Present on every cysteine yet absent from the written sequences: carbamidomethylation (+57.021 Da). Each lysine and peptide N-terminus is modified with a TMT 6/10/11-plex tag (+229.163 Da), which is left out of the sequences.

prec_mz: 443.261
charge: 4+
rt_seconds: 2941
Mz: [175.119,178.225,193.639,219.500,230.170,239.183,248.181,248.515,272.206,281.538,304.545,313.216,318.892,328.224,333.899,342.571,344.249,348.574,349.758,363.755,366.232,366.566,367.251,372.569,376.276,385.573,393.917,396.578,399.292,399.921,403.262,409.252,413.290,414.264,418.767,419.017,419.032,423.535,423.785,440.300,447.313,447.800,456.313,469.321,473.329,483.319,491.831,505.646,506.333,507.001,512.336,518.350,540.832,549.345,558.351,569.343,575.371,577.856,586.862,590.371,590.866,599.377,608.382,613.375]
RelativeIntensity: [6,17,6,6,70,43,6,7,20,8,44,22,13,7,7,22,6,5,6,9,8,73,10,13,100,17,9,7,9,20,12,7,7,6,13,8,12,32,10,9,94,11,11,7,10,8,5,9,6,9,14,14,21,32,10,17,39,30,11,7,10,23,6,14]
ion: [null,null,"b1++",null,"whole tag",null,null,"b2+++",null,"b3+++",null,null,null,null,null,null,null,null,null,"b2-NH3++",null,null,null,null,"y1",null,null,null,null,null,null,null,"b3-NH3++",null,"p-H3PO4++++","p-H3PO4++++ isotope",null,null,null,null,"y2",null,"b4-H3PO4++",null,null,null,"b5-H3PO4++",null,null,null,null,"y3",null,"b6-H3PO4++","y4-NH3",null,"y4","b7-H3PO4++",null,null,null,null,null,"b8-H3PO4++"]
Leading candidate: RKVS[Phospho]ADGAAK 0.99
Chemical formula: C65[13C]12H136N18[15N]3O23P
Explained intensity: 42%
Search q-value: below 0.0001
Source protein: Non-histone chromosomal protein HMG-14 (Hmgn1, P18608)
Species: Mus musculus

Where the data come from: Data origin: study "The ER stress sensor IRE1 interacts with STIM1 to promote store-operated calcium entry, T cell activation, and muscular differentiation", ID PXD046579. organism=Mus musculus. Conditions of this sample: strain: mouse embryonic fibroblasts; material: cells; medium: 25 mM glucose medium; extract: Fe-NTA phosphopeptide enrichment; mixed genotypes: IRE1 knockout and IRE1 knockout with IRE1-HA re-expression. Cleaved with trypsin. Acquired on Orbitrap Fusion Lumos with HCD.